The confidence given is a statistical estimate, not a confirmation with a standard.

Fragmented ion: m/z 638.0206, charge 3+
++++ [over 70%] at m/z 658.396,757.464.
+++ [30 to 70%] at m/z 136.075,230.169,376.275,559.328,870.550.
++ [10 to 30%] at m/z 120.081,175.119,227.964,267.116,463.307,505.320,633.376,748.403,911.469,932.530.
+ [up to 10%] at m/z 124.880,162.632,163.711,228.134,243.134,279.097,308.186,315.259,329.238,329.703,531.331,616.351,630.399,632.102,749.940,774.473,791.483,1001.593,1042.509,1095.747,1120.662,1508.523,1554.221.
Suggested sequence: [TMT6plex]-VTEVVIMYDQEK[TMT6plex]
Estimated confidence: 0.99
Modifications: a TMT 6/10/11-plex tag on the N-terminus and a TMT 6/10/11-plex tag on K12
Elemental formula: C80[13C]8H144N16[15N]2O26S
Calculated mass: 1911.0429 Da
Error: -1.5 ppm
Share of listed intensity explained: 75%
Observed mass: 1911.040 Da
Ion assignments:
757.464  b5
658.396  b4
136.075  Y immonium
559.328  b3
870.550  b6
376.275  y1
230.169  tag ion
505.320  y2
748.403  y4
911.469  y5
633.376  y3
1001.593  b7
329.238  b1
616.351  y3-NH3
1042.509  y6
531.331  a3
279.097  internal-YD
630.399  a4
308.186  y3-H2O²⁺

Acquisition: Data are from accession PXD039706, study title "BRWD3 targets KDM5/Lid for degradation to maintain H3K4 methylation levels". The biological material was derived from Drosophila melanogaster. Sample details: material: embryos; time: 18-24 h after egg laying; extract: anti-HA immunoprecipitation; mixed conditions: BRWD3-HA IP and Oregon-R control IP, 3 replicates each. Digestion was done with trypsin. Instrument used: Orbitrap Fusion. Fragmentation used: HCD.